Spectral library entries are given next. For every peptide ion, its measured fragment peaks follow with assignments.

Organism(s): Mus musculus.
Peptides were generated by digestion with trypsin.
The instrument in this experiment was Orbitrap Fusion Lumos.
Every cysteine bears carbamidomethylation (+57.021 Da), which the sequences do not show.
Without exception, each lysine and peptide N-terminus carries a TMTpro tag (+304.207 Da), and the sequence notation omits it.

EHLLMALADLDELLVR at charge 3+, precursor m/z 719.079
1) m/z 104.05 intensidad 3 imm M
2) m/z 110.07 intensidad 28 imm H
3) m/z 157.13 intensidad 4 internal AL-CO
4) m/z 158.09 intensidad 3 y1-NH3
5) m/z 175.12 intensidad 20 y1
6) m/z 185.13 intensidad 4 internal AL
7) m/z 199.18 intensidad 2 internal LL-CO
8) m/z 203.09 intensidad 3 internal MA
9) m/z 217.14 intensidad 3 internal LM-CO
10) m/z 227.18 intensidad 4 internal LL
11) m/z 229.12 intensidad 3 internal DL
12) m/z 243.13 intensidad 2 internal EL
13) m/z 245.08 intensidad 3 internal DE
14) m/z 245.13 intensidad 3 internal LM
15) m/z 257.16 intensidad 4 y2-NH3
16) m/z 272.17 intensidad 19
17) m/z 274.19 intensidad 3 y2
18) m/z 285.66 intensidad 3
19) m/z 286.16 intensidad 82 b2(2+)
20) m/z 300.16 intensidad 3 internal LAD
21) m/z 316.17 intensidad 4 internal LMA
22) m/z 328.71 intensidad 13
23) m/z 342.21 intensidad 3
24) m/z 342.71 intensidad 86 b3(2+)
25) m/z 358.16 intensidad 7 internal LDE
26) m/z 370.25 intensidad 3 y3-NH3
27) m/z 385.25 intensidad 13
28) m/z 387.27 intensidad 3 y3
29) m/z 399.25 intensidad 56 b4(2+)
30) m/z 406.26 intensidad 3 a1
31) m/z 415.19 intensidad 2 internal ADLD
32) m/z 434.26 intensidad 39 b1
33) m/z 450.77 intensidad 3
34) m/z 464.77 intensidad 15 b5(2+)
35) m/z 471.25 intensidad 4 internal LDEL
36) m/z 473.19 intensidad 3 internal DLDE
37) m/z 500.28 intensidad 8 b6(2+)
38) m/z 500.36 intensidad 9 y4
39) m/z 543.32 intensidad 10 a2
40) m/z 544.23 intensidad 3
41) m/z 570.32 intensidad 4 y10-NH3(2+)
42) m/z 571.32 intensidad 100 b2
43) m/z 586.28 intensidad 3
44) m/z 611.39 intensidad 2 y5-H2O
45) m/z 629.40 intensidad 25 y5
46) m/z 656.41 intensidad 5 a3
47) m/z 657.30 intensidad 4
48) m/z 684.40 intensidad 23 b3
49) m/z 744.43 intensidad 11 y6
50) m/z 797.48 intensidad 7 b4
51) m/z 857.51 intensidad 22 y7
52) m/z 928.53 intensidad 2 b5
53) m/z 972.54 intensidad 18 y8
54) m/z 999.56 intensidad 3 b6
55) m/z 1043.58 intensidad 27 y9
56) m/z 1156.66 intensidad 12 y10
57) m/z 1227.70 intensidad 13 y11
58) m/z 1265.60 intensidad 2
59) m/z 1276.60 intensidad 3
60) m/z 1281.61 intensidad 8
61) m/z 1282.63 intensidad 12
62) m/z 1358.74 intensidad 9 y12
63) m/z 1359.74 intensidad 9 y12 iso1
64) m/z 1471.82 intensidad 3 y13
Probability: 99%

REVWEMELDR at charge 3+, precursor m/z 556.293
1) m/z 101.07 intensidad 8
2) m/z 102.06 intensidad 35 imm E
3) m/z 104.05 intensidad 12 imm M
4) m/z 110.07 intensidad 43
5) m/z 112.09 intensidad 15 imm R-NH3
6) m/z 115.09 intensidad 14
7) m/z 116.07 intensidad 17
8) m/z 120.08 intensidad 13
9) m/z 136.08 intensidad 22
10) m/z 158.09 intensidad 16 y1-NH3
11) m/z 159.09 intensidad 33 imm W
12) m/z 172.07 intensidad 15
13) m/z 175.12 intensidad 100 y1
14) m/z 184.07 intensidad 11
15) m/z 197.13 intensidad 12
16) m/z 201.12 intensidad 8
17) m/z 226.08 intensidad 10
18) m/z 229.12 intensidad 9
19) m/z 230.17 intensidad 13
20) m/z 273.12 intensidad 13 y2-NH3
21) m/z 281.69 intensidad 7
22) m/z 283.11 intensidad 8
23) m/z 295.69 intensidad 8 b2(2+)
24) m/z 305.22 intensidad 18 tag ion
25) m/z 323.23 intensidad 15
26) m/z 323.70 intensidad 8
27) m/z 324.20 intensidad 12
28) m/z 332.71 intensidad 9
29) m/z 362.24 intensidad 31
30) m/z 386.20 intensidad 8 y3-NH3
31) m/z 403.23 intensidad 14 y3
32) m/z 451.32 intensidad 59
33) m/z 475.32 intensidad 31
34) m/z 489.29 intensidad 7
35) m/z 502.78 intensidad 18 b5(2+)
36) m/z 532.34 intensidad 23
37) m/z 537.29 intensidad 10
38) m/z 552.37 intensidad 8
39) m/z 564.41 intensidad 22
40) m/z 568.30 intensidad 15 b6(2+)
41) m/z 573.33 intensidad 28 b2-NH3
42) m/z 587.35 intensidad 78
43) m/z 632.82 intensidad 19 b7(2+)
44) m/z 646.39 intensidad 18
45) m/z 658.42 intensidad 11
46) m/z 663.31 intensidad 31 y5
47) m/z 672.40 intensidad 17 b3-NH3
48) m/z 686.42 intensidad 26
49) m/z 710.33 intensidad 7
50) m/z 747.36 intensidad 14
51) m/z 753.37 intensidad 13
52) m/z 755.88 intensidad 22
53) m/z 756.37 intensidad 69
54) m/z 757.39 intensidad 19
55) m/z 774.45 intensidad 20
56) m/z 792.36 intensidad 25 y6
57) m/z 815.46 intensidad 21
58) m/z 849.45 intensidad 8
59) m/z 978.45 intensidad 29 y7
60) m/z 1077.50 intensidad 12 y8
61) m/z 1109.51 intensidad 8
62) m/z 1206.56 intensidad 18 y9
63) m/z 1336.60 intensidad 9
64) m/z 1337.61 intensidad 14
Probability: 99%

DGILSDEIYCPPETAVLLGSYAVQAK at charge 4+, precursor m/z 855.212
1) m/z 102.06 intensidad 10 imm E
2) m/z 136.08 intensidad 81 imm Y
3) m/z 175.12 intensidad 10
4) m/z 181.10 intensidad 10
5) m/z 203.07 intensidad 8 internal SD
6) m/z 226.12 intensidad 8
7) m/z 230.17 intensidad 17
8) m/z 245.08 intensidad 11 internal DE
9) m/z 305.21 intensidad 16 tag ion
10) m/z 316.15 intensidad 6 internal LSD
11) m/z 316.71 intensidad 7
12) m/z 324.16 intensidad 14 internal PPE
13) m/z 332.11 intensidad 11 internal SDE
14) m/z 352.22 intensidad 17
15) m/z 376.29 intensidad 10
16) m/z 404.28 intensidad 12
17) m/z 407.19 intensidad 7
18) m/z 420.24 intensidad 10 b1
19) m/z 425.21 intensidad 11 internal PPET
20) m/z 451.32 intensidad 63 y1
21) m/z 452.21 intensidad 7
22) m/z 477.26 intensidad 10 b2
23) m/z 496.24 intensidad 21 internal PPETA
24) m/z 514.24 intensidad 11
25) m/z 517.77 intensidad 7
26) m/z 522.36 intensidad 55 y2
27) m/z 531.27 intensidad 8
28) m/z 562.35 intensidad 11 a3
29) m/z 567.32 intensidad 8
30) m/z 590.35 intensidad 67 b3
31) m/z 595.31 intensidad 30 internal PPETAV
32) m/z 633.39 intensidad 12 y3-NH3
33) m/z 650.42 intensidad 44 y3
34) m/z 680.40 intensidad 10
35) m/z 703.43 intensidad 48 b4
36) m/z 708.39 intensidad 23
37) m/z 740.42 intensidad 17
38) m/z 749.50 intensidad 22 y4
39) m/z 790.46 intensidad 15 b5
40) m/z 820.53 intensidad 18 y5
41) m/z 821.49 intensidad 17
42) m/z 905.49 intensidad 37 b6
43) m/z 915.51 intensidad 9
44) m/z 947.52 intensidad 13
45) m/z 965.53 intensidad 11
46) m/z 974.56 intensidad 16 y16(2+)
47) m/z 1034.53 intensidad 100 b7
48) m/z 1119.62 intensidad 7 a8
49) m/z 1127.64 intensidad 20 y8
50) m/z 1147.62 intensidad 38 b8
51) m/z 1179.67 intensidad 7
52) m/z 1191.60 intensidad 10
53) m/z 1192.61 intensidad 13
54) m/z 1240.74 intensidad 9 y9
55) m/z 1305.66 intensidad 10 y21-H2O(2+)
56) m/z 1306.65 intensidad 23
57) m/z 1310.69 intensidad 15 b9
58) m/z 1405.70 intensidad 7
59) m/z 1470.71 intensidad 9 b10
60) m/z 1480.75 intensidad 9
61) m/z 1536.77 intensidad 6
62) m/z 1548.78 intensidad 27
63) m/z 1553.80 intensidad 46
64) m/z 1554.81 intensidad 64
Probability: 99%